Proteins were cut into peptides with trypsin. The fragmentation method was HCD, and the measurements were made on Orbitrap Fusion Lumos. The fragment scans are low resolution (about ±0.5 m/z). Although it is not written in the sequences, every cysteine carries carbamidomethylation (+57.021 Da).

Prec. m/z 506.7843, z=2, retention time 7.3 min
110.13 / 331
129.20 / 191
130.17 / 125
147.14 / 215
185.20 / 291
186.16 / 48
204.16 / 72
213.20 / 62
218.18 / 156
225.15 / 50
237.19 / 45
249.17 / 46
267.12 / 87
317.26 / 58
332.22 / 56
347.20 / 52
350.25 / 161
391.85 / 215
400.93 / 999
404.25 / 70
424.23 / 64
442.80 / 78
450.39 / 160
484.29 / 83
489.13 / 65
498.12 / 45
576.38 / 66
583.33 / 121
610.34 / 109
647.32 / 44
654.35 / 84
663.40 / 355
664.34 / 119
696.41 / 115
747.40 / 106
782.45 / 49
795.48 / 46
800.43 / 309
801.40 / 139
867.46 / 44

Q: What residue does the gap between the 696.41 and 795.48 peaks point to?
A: Gap of 99.07 observed, consistent with residue mass 99.07 for valine (V).

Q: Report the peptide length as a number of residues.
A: Residues: 9.

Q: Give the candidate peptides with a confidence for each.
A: LVHSMQVAK
Conf.: confident, 99%
Lower-ranked matches: -

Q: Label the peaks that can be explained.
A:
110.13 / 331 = imm. H
129.20 / 191 = y1-H2O
130.17 / 125 = ?
147.14 / 215 = y1
185.20 / 291 = a2
186.16 / 48 = ?
204.16 / 72 = ?
213.20 / 62 = b2
218.18 / 156 = y2
225.15 / 50 = ?
237.19 / 45 = ?
249.17 / 46 = ?
267.12 / 87 = ?
317.26 / 58 = y3
332.22 / 56 = ?
347.20 / 52 = ?
350.25 / 161 = b3
391.85 / 215 = y7-H2O^2
400.93 / 999 = y7^2
404.25 / 70 = ?
424.23 / 64 = ?
442.80 / 78 = ?
450.39 / 160 = y8^2
484.29 / 83 = ?
489.13 / 65 = ?
498.12 / 45 = ?
576.38 / 66 = y5
583.33 / 121 = ?
610.34 / 109 = ?
647.32 / 44 = ?
654.35 / 84 = ?
663.40 / 355 = y6
664.34 / 119 = y6 13C
696.41 / 115 = b6
747.40 / 106 = ?
782.45 / 49 = y7-H2O
795.48 / 46 = b7
800.43 / 309 = y7
801.40 / 139 = y7 13C
867.46 / 44 = ?

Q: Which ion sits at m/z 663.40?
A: At m/z 663.40 the ion is y6, which denotes the last 6 residues (SMQVAK), charge 1+.

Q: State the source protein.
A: Nebulin (NEB, P20929), residues 2087 to 2095.

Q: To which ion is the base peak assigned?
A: m/z 400.93 is y7^2: the last 7 residues (HSMQVAK), charge 2+.

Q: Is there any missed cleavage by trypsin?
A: None present.